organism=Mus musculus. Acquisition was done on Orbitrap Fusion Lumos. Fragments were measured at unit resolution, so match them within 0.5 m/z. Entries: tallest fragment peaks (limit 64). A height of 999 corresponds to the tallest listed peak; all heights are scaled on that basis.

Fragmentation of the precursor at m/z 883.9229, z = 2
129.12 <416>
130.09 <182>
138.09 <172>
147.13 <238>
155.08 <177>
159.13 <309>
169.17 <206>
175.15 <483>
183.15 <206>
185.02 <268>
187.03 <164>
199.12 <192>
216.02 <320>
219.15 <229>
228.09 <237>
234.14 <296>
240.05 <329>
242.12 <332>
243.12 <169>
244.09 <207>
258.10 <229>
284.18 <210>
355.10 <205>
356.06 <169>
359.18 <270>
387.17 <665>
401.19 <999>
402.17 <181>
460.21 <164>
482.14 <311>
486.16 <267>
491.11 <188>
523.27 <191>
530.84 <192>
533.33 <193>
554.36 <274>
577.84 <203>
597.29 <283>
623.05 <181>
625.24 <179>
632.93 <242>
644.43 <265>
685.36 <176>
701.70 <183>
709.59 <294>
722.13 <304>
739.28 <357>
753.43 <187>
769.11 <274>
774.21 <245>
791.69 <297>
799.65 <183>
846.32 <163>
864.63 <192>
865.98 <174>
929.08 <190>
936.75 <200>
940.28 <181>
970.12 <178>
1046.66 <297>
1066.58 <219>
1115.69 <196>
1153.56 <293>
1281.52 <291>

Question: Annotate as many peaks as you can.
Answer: 175.15 -> y1 +R | 401.19 -> y3 +PE | 644.43 -> y5 +KD | 1066.58 -> y9 | 1153.56 -> y10 +S | 1281.52 -> y11 +Q | 240.05 -> b2 +(pyro)-QQ | 387.17 -> b3 +F | 486.16 -> b4 +V | 597.29 -> b5-NH3 | 359.18 -> a3 | 402.17 -> y3 isotope

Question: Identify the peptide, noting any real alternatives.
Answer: (pyro)-QQFVQSSSTFKDPER, probability 99%

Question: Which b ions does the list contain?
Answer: b2, b3 and b4.